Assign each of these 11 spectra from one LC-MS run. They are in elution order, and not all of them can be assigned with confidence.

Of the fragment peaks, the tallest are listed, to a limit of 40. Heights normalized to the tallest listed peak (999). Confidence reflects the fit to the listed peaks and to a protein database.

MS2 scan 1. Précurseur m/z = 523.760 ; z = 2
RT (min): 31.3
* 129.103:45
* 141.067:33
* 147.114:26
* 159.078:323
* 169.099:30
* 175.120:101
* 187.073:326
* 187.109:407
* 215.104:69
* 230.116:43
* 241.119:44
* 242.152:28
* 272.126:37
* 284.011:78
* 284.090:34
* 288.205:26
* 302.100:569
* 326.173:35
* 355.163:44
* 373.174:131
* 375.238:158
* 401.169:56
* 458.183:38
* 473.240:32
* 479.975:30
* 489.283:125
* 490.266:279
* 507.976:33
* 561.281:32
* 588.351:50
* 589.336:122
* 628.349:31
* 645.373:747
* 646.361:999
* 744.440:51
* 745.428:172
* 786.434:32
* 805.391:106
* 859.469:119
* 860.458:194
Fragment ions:
| m/z | ion |
|---|---|
| 175.12 | y1 |
| 288.21 | y2 |
| 375.24 | y3 |
| 490.27 | y4 |
| 589.34 | y5 |
| 646.36 | y6 |
| 745.43 | y7 |
| 860.46 | y8 |
| 187.07 | b2 |
| 302.10 | b3 |
| 401.17 | b4 |
| 473.24 | y4-NH3 |
| 628.35 | y6-H2O |
| 284.09 | b3-H2O |
| 159.08 | a2 |
| 373.17 | a4 |
| 187.11 | int DV-CO |
| 215.10 | int DV |
| 272.13 | int DVG |
Match: DADVGVN(+0.98)SLR
Chance of being right: 0.99
Cleavages seen: 8 of 9

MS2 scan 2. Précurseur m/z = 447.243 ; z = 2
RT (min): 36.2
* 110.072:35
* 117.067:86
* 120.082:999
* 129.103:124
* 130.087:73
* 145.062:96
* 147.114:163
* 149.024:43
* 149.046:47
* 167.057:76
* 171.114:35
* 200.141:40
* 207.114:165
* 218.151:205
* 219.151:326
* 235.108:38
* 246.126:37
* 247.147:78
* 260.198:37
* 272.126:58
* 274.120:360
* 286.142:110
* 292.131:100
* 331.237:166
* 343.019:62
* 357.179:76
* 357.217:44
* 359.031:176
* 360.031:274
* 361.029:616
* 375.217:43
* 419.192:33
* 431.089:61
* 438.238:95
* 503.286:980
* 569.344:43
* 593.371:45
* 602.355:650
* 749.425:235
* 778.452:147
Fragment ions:
| m/z | ion |
|---|---|
| 147.11 | y1 |
| 218.15 | y2 |
| 331.24 | y3 |
| 503.29 | y5 |
| 602.36 | y6 |
| 749.43 | y7 |
| 375.22 | y7 2+ |
| 145.06 | b2 |
| 292.13 | b3 |
| 129.10 | y1-H2O |
| 130.09 | y1-NH3 |
| 200.14 | y2-H2O |
| 274.12 | b3-H2O |
| 117.07 | a2 |
| 438.24 | precursor-H2O 2+ |
| 207.11 | int SF-CO |
| 219.15 | int FV-CO |
| 235.11 | int SF |
| 247.15 | int FV |
| 272.13 | int VGD |
| 286.14 | int GDI |
| 357.18 | int GDIA |
| 419.19 | int FVGD |
| 120.08 | immonium F |
Match: GSFVGDIAK
Chance of being right: 0.65
Runners-up: GSFVGN(+0.98)IAK (0.20)
More than one sequence is compatible with the scan.

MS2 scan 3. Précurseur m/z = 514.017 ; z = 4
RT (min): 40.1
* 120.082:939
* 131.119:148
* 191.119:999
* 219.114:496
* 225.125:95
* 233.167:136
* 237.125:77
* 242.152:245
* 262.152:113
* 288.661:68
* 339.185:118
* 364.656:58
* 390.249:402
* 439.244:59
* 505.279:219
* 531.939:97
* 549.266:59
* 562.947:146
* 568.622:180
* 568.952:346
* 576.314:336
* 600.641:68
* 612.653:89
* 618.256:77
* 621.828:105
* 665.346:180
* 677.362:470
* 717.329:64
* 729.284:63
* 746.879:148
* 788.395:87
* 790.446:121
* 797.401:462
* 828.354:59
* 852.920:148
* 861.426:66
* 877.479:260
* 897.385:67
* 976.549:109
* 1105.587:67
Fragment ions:
| m/z | ion |
|---|---|
| 390.25 | y3 |
| 505.28 | y4 |
| 576.31 | y5 |
| 288.66 | y5 2+ |
| 677.36 | y6 |
| 339.19 | y6 2+ |
| 790.45 | y7 |
| 877.48 | y8 |
| 439.24 | y8 2+ |
| 976.55 | y9 |
| 1105.59 | y10 |
| 621.83 | y11 2+ |
| 665.35 | y12 2+ |
| 746.88 | y13 2+ |
| 797.40 | y14 2+ |
| 531.94 | y14 3+ |
| 861.43 | y15 2+ |
| 219.11 | b2 |
| 788.40 | y14-H2O 2+ |
| 852.92 | y15-NH3 2+ |
| 191.12 | a2 |
| 242.15 | int LQ |
| 120.08 | immonium F |
Match: AFLQTYSHEVSLTADSRK
Chance of being right: 0.99
Cleavages seen: 14 of 17

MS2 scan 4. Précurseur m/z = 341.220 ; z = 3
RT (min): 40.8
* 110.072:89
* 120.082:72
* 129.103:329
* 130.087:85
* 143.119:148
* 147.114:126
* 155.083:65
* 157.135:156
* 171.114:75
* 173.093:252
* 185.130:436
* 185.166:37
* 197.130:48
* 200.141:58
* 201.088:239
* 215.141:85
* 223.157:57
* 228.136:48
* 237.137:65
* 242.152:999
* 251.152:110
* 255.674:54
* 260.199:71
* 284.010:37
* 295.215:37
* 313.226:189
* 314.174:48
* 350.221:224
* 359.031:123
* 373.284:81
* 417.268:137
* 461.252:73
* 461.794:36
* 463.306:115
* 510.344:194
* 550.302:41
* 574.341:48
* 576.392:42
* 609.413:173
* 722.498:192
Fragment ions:
| m/z | ion |
|---|---|
| 147.11 | y1 |
| 260.20 | y2 |
| 373.28 | y3 |
| 510.34 | y4 |
| 255.67 | y4 2+ |
| 609.41 | y5 |
| 722.50 | y6 |
| 461.79 | y8 2+ |
| 171.11 | b2 |
| 129.10 | y1-H2O |
| 130.09 | y1-NH3 |
| 417.27 | y7-H2O 2+ |
| 143.12 | a2 |
| 314.17 | int AEL |
| 350.22 | int LVH |
| 463.31 | int LVHI |
| 110.07 | immonium H |
Match: VAELVHILK
Chance of being right: 0.99
Cleavages seen: 8 of 8

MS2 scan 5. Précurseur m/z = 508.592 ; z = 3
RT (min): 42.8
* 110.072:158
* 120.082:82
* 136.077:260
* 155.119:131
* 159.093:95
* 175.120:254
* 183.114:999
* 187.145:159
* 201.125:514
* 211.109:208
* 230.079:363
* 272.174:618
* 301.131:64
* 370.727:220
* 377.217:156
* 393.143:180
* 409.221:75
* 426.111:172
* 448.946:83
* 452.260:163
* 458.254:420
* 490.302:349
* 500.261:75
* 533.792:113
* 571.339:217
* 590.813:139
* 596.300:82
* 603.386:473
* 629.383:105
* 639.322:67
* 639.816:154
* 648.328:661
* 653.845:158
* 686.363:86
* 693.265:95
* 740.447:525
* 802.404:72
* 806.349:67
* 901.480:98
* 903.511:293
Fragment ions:
| m/z | ion |
|---|---|
| 175.12 | y1 |
| 377.22 | y3 |
| 490.30 | y4 |
| 603.39 | y5 |
| 740.45 | y6 |
| 370.73 | y6 2+ |
| 903.51 | y7 |
| 452.26 | y7 2+ |
| 533.79 | y8 2+ |
| 590.81 | y9 2+ |
| 648.33 | y10 2+ |
| 639.32 | y10-H2O 2+ |
| 639.82 | y10-NH3 2+ |
| 211.11 | b2-H2O |
| 201.13 | a2 |
| 230.08 | int DN |
| 301.13 | int YH |
| 393.14 | int DNY |
| 110.07 | immonium H |
| 136.08 | immonium Y |
Match: (+42.01)-SVDNYYHLLTTR
Chance of being right: 0.99
Cleavages seen: 9 of 11

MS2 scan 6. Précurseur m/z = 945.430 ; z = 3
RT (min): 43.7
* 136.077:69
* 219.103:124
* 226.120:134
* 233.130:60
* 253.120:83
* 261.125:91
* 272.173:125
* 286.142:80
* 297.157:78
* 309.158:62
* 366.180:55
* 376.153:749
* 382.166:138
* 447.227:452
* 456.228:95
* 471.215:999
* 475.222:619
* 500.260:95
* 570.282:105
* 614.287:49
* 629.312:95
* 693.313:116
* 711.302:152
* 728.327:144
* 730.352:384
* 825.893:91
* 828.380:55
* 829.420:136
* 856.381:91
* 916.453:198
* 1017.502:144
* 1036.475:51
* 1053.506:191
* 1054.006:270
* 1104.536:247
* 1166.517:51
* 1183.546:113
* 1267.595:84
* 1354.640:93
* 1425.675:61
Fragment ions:
| m/z | ion |
|---|---|
| 272.17 | y2 |
| 500.26 | y4 |
| 730.35 | y6 |
| 829.42 | y7 |
| 916.45 | y8 |
| 1017.50 | y9 |
| 1104.54 | y10 |
| 1267.60 | y11 |
| 1354.64 | y12 |
| 1425.68 | y13 |
| 825.89 | y15 2+ |
| 1053.51 | y19 2+ |
| 286.14 | b3 |
| 614.29 | b6 |
| 728.33 | b7 |
| 1036.48 | b10 |
| 1183.55 | b11 |
| 711.30 | b7-NH3 |
| 1166.52 | b11-NH3 |
| 297.16 | int PQA |
| 309.16 | int NPP |
| 456.23 | int PPNF |
| 136.08 | immonium Y |
| 1054.01 | y19 2+ 13C |
Match: VADVNDNPPNFPQASYSTSVTENNPR as its M+1 isotope
Chance of being right: 0.85
Cleavages seen: 15 of 25

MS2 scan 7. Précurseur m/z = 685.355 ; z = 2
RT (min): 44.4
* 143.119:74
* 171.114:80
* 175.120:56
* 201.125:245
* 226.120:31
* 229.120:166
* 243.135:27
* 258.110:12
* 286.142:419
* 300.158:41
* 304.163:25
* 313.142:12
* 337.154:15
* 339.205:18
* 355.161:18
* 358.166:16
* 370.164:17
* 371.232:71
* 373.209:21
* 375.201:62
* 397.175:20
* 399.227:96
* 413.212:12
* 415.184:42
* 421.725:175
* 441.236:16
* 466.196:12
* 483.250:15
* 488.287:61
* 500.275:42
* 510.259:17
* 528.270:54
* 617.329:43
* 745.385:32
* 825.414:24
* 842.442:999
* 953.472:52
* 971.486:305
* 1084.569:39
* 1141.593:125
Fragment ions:
| m/z | ion |
|---|---|
| 175.12 | y1 |
| 304.16 | y2 |
| 375.20 | y3 |
| 488.29 | y4 |
| 617.33 | y5 |
| 745.39 | y6 |
| 842.44 | y7 |
| 421.73 | y7 2+ |
| 971.49 | y8 |
| 1084.57 | y9 |
| 1141.59 | y10 |
| 229.12 | b2 |
| 286.14 | b3 |
| 399.23 | b4 |
| 528.27 | b5 |
| 825.41 | y7-NH3 |
| 413.21 | y7-NH3 2+ |
| 953.47 | y8-H2O |
| 510.26 | b5-H2O |
| 201.13 | a2 |
| 371.23 | a4 |
| 500.28 | a5 |
| 143.12 | int LG-CO |
| 171.11 | int LG |
| 226.12 | int PQ |
| 243.14 | int LE |
| 258.11 | int QE |
| 300.16 | int GLE |
| 337.15 | int EPQ-H2O |
| 355.16 | int EPQ |
Match: DLGLEPQELAER
Chance of being right: 0.99
Cleavages seen: 10 of 11

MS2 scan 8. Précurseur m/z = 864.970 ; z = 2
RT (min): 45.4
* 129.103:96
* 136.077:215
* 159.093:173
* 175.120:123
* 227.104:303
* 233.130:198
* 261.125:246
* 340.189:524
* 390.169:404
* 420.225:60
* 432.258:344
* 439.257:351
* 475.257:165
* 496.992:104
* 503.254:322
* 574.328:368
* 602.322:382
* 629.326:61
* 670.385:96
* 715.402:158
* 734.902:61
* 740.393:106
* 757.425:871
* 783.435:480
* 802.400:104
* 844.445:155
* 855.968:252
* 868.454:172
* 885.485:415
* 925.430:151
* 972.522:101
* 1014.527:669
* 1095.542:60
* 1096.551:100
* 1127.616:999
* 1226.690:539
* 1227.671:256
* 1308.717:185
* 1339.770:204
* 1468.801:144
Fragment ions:
| m/z | ion |
|---|---|
| 432.26 | y3 |
| 757.43 | y6 |
| 885.49 | y7 |
| 1014.53 | y8 |
| 1127.62 | y9 |
| 1226.69 | y10 |
| 1339.77 | y11 |
| 670.39 | y11 2+ |
| 1468.80 | y12 |
| 734.90 | y12 2+ |
| 783.44 | y13 2+ |
| 261.13 | b2 |
| 390.17 | b3 |
| 503.25 | b4 |
| 602.32 | b5 |
| 715.40 | b6 |
| 844.45 | b7 |
| 972.52 | b8 |
| 129.10 | y1-H2O |
| 740.39 | y6-NH3 |
| 868.45 | y7-NH3 |
| 233.13 | a2 |
| 475.26 | a4 |
| 574.33 | a5 |
| 855.97 | precursor-H2O 2+ |
| 227.10 | int PE |
| 340.19 | int PEL |
| 439.26 | int PELV |
| 136.08 | immonium Y |
Match: YPELVLEQPLDREK
Chance of being right: 0.99
Cleavages seen: 9 of 13

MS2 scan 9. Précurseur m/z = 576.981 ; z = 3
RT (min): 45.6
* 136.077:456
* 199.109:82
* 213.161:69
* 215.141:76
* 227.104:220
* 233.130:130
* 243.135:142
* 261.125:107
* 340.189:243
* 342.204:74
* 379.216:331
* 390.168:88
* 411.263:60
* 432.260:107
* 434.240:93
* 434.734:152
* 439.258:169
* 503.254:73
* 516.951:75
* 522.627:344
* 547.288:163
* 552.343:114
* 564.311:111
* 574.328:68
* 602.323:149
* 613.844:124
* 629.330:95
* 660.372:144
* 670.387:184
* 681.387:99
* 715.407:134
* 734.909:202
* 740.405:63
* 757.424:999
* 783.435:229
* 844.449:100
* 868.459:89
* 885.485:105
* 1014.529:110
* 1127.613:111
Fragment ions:
| m/z | ion |
|---|---|
| 432.26 | y3 |
| 547.29 | y4 |
| 660.37 | y5 |
| 757.42 | y6 |
| 379.22 | y6 2+ |
| 885.49 | y7 |
| 1014.53 | y8 |
| 1127.61 | y9 |
| 564.31 | y9 2+ |
| 613.84 | y10 2+ |
| 670.39 | y11 2+ |
| 734.91 | y12 2+ |
| 783.44 | y13 2+ |
| 522.63 | y13 3+ |
| 261.13 | b2 |
| 390.17 | b3 |
| 503.25 | b4 |
| 602.32 | b5 |
| 715.41 | b6 |
| 844.45 | b7 |
| 740.41 | y6-NH3 |
| 868.46 | y7-NH3 |
| 434.24 | y7-H2O 2+ |
| 434.73 | y7-NH3 2+ |
| 233.13 | a2 |
| 574.33 | a5 |
| 199.11 | int PE-CO |
| 213.16 | int LV |
| 215.14 | int EL-CO |
| 227.10 | int PE |
| 243.14 | int EL |
| 340.19 | int PEL |
| 342.20 | int ELV |
| 439.26 | int PELV |
| 552.34 | int PELVL |
| 681.39 | int PELVLE |
| 136.08 | immonium Y |
Match: YPELVLEQPLDREK
Chance of being right: 0.99
Cleavages seen: 11 of 13

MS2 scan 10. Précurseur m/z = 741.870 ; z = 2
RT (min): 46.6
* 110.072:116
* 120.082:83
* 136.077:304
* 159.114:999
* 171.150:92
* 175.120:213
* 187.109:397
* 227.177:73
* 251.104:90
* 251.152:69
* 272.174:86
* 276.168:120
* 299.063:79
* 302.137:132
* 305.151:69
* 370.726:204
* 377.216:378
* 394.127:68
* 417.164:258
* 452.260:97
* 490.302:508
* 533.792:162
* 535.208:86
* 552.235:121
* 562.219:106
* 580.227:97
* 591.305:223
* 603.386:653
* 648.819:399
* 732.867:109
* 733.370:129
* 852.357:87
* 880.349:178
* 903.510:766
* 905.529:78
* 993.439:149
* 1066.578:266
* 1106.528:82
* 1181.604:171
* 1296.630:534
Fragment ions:
| m/z | ion |
|---|---|
| 175.12 | y1 |
| 276.17 | y2 |
| 377.22 | y3 |
| 490.30 | y4 |
| 603.39 | y5 |
| 370.73 | y6 2+ |
| 903.51 | y7 |
| 452.26 | y7 2+ |
| 1066.58 | y8 |
| 533.79 | y8 2+ |
| 1181.60 | y9 |
| 591.31 | y9 2+ |
| 1296.63 | y10 |
| 648.82 | y10 2+ |
| 187.11 | b2 |
| 302.14 | b3 |
| 417.16 | b4 |
| 580.23 | b5 |
| 880.35 | b7 |
| 993.44 | b8 |
| 1106.53 | b9 |
| 562.22 | b5-H2O |
| 159.11 | a2 |
| 552.24 | a5 |
| 852.36 | a7 |
| 732.87 | precursor-H2O 2+ |
| 227.18 | int LL |
| 251.15 | int HL |
| 394.13 | int DN(+0.98)Y |
| 110.07 | immonium H |
| 136.08 | immonium Y |
| 733.37 | precursor-H2O 2+ 13C |
Match: SVDN(+0.98)YYHLLTTR
Chance of being right: 0.99
Cleavages seen: 10 of 11

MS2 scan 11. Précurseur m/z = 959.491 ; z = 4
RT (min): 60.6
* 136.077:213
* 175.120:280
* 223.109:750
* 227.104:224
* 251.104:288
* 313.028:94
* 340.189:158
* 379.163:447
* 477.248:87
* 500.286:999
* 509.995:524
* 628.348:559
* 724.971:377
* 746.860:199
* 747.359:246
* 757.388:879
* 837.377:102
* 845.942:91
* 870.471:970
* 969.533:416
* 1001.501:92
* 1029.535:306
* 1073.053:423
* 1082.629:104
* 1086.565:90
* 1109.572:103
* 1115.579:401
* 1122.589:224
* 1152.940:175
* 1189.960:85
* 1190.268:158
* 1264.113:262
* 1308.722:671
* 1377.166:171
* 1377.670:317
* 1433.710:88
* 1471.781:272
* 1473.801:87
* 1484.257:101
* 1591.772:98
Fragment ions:
| m/z | ion |
|---|---|
| 175.12 | y1 |
| 500.29 | y4 |
| 628.35 | y5 |
| 757.39 | y6 |
| 870.47 | y7 |
| 969.53 | y8 |
| 1082.63 | y9 |
| 1308.72 | y11 |
| 1471.78 | y12 |
| 1029.54 | y18 2+ |
| 1073.05 | y19 2+ |
| 1122.59 | y20 2+ |
| 1152.94 | y31 3+ |
| 251.10 | b2 |
| 379.16 | b3 |
| 1377.67 | b12 |
| 746.86 | b13 2+ |
| 1591.77 | b14 |
| 1264.11 | b23 2+ |
| 1377.17 | b25 2+ |
| 1433.71 | b26 2+ |
| 223.11 | a2 |
| 227.10 | int PE |
| 340.19 | int PEL |
| 477.25 | int GQKY |
| 136.08 | immonium Y |
| 747.36 | b13 2+ 13C |
Match: SYQLSSNLHFSLDVVSGTDGQKYPELVLEQPLDR
Chance of being right: 0.90
Cleavages seen: 16 of 33

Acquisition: The biological source of the sample is Homo sapiens. The peptides result from digestion with trypsin. Acquired with HCD fragmentation.